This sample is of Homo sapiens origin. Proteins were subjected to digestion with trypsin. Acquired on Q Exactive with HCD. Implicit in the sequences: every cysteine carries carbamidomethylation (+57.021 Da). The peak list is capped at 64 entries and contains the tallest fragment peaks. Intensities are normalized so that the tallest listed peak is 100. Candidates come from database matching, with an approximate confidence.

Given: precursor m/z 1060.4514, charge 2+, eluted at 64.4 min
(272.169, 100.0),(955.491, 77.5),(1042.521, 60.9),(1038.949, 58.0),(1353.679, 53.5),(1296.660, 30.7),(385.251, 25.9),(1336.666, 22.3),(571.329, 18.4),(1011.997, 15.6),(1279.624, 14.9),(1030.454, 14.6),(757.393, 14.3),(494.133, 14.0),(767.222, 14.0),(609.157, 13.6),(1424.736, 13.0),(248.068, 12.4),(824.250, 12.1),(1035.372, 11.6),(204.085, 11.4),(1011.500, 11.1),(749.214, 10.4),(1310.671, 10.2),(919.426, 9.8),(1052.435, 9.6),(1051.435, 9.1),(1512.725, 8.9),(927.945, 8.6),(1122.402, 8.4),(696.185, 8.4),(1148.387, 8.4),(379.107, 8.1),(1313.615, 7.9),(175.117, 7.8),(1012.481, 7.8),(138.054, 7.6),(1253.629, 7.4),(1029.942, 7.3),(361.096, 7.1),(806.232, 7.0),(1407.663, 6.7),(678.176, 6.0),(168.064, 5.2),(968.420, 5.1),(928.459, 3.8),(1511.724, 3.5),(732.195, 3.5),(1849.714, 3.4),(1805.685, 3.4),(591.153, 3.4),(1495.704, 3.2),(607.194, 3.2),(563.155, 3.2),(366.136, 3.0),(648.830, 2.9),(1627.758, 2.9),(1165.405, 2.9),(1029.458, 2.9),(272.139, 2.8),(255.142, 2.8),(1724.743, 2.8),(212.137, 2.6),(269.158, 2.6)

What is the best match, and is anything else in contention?
#1 CSMDDSAGPR(cit)SPTGEWLPR (prob. 90%)

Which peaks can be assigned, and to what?
y1 +R = 175.117; y2 +P = 272.169; y3 +L = 385.251; y4 +W = 571.329; y6 +GE = 757.393; y8 +PT = 955.491; y9 +S = 1042.521; y11 +PR(cit) = 1296.660; y11++ = 648.830; y12 +G = 1353.679; b2 +CS = 248.068; b3 +M = 379.107; b4 +D = 494.133; b5 +D = 609.157; b6 +S = 696.185; b7 +A = 767.222; b8 +G = 824.250; b11 +PR(cit)S = 1165.405; y2-NH3 = 255.142; y11-NH3 = 1279.624; b3-H2O = 361.096; b5-H2O = 591.153; b6-H2O = 678.176; b7-H2O = 749.214; b8-H2O = 806.232; b11-NH3 = 1148.387

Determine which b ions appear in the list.
b2, b3, b4, b5, b6, b7, b8 and b11.

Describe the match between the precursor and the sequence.
The m/z calculates to 1060.4622, so the error is -10.2 ppm.

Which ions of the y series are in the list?
y1, y2, y3, y4, y6, y8, y9, y11 and y12.